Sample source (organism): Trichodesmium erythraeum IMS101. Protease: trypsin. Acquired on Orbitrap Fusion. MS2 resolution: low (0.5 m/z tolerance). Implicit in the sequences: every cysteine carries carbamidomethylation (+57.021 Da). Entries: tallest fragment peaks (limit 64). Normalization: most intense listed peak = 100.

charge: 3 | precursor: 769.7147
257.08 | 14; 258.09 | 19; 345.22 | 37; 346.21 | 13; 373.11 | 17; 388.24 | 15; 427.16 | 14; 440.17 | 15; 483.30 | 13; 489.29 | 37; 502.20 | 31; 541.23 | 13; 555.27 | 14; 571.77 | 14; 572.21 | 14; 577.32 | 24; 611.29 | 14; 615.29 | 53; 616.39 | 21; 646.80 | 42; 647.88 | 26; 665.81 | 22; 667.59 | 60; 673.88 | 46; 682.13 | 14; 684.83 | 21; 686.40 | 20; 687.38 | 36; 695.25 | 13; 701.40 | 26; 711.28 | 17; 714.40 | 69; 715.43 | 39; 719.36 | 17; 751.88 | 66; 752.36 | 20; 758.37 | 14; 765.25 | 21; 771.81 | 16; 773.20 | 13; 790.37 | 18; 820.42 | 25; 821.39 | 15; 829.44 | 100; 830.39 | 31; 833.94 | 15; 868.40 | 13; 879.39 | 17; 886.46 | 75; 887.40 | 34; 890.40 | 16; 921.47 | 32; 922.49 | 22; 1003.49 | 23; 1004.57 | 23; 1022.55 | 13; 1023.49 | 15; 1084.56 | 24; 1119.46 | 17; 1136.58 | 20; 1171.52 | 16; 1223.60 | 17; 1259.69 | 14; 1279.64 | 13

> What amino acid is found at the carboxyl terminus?
Lysine, written K.

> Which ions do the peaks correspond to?
y3 +LQK at 388.24, y4 +T at 489.29, y6 +TE at 719.36, y7 +T at 820.42, y8 +T at 921.47, y9 +T at 1022.55, y10 +N at 1136.58, y11 +S at 1223.60, y13^2 +PT at 711.28, b3 +RTD at 373.11, b4 +E at 502.20, b5 +L at 615.29, b6 +V at 714.40, b7 +D at 829.44, b8 +G at 886.46, b10 +PT at 1084.56, b11 +S at 1171.52, y6-H2O at 701.40, b8-H2O at 868.40, b11-H2O^2 at 577.32, b13-H2O^2 at 684.83, a3 at 345.22, a6 at 686.40, b2 or y2-NH3 at 258.09, b5 13C at 616.39, b6 13C at 715.43, y7 13C at 821.39, b7 13C at 830.39, b8 13C at 887.40, y8 13C at 922.49

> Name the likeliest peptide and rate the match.
1. RTDELVDGPTSNTTTTETLQK [0.99]

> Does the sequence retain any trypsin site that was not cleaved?
1 left uncut: after R1.

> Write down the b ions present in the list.
b3, b4, b5, b6, b7, b8, b10 and b11.

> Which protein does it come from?
15-cis-phytoene synthase (Tery_4010, Q10XJ4), residues 74 to 94.